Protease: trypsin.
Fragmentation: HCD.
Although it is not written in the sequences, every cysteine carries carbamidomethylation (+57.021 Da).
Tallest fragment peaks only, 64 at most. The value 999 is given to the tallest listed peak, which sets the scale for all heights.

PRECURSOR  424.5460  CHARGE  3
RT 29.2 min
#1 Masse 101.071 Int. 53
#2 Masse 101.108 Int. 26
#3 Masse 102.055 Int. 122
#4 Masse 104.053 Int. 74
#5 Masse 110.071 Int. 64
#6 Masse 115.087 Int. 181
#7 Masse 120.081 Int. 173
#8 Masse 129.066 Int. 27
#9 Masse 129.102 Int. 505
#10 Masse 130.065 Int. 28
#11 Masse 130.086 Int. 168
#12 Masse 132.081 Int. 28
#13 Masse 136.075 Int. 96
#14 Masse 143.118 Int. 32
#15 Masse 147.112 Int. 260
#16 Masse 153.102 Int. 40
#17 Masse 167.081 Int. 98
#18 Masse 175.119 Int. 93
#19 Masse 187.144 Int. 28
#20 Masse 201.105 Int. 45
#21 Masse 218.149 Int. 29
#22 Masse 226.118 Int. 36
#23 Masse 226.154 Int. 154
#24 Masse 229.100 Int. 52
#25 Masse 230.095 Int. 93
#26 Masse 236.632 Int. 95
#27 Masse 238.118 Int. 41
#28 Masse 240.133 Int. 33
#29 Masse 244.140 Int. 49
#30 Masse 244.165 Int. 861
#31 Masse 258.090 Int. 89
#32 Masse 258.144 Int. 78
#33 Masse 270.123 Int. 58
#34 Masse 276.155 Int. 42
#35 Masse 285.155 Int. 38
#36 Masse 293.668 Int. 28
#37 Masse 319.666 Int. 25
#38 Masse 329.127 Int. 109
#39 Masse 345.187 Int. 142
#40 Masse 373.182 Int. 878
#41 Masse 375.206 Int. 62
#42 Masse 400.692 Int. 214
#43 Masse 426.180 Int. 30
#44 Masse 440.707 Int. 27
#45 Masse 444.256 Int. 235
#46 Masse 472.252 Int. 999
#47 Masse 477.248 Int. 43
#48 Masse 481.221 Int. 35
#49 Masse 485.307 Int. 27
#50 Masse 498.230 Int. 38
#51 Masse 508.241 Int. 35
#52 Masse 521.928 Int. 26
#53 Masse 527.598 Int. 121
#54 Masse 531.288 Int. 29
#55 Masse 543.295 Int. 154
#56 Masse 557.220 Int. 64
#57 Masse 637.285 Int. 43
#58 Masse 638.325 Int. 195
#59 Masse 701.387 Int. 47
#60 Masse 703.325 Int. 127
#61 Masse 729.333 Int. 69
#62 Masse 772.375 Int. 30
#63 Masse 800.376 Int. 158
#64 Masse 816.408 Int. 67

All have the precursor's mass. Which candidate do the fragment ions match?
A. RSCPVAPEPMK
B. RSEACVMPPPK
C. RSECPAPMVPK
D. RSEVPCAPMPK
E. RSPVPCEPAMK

Option D. Looking at matched b and y ions, we get 3 for A, 6 for B, 4 for C, 12 for D and 2 for E.

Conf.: secure, 99%
Assignments: b4 472.252; b3 373.182; y2 244.165; y1-H2O 129.102; y1 147.112; a4 444.256; b7++ 400.692; y1-NH3 130.086; b7 800.376; y2-H2O 226.154; y5 543.295; a3 345.187; y6 703.325; imm(E) 102.055; int PCA 329.127; int PC-CO 230.095; int PC 258.090; imm(M) 104.053; b6 729.333; int PCAPM 557.220; y3 375.206; int PM 229.100; b2 244.140; int PM-CO 201.105; b5++ 285.155; int PCAP 426.180; a7 772.375; imm(K) 101.108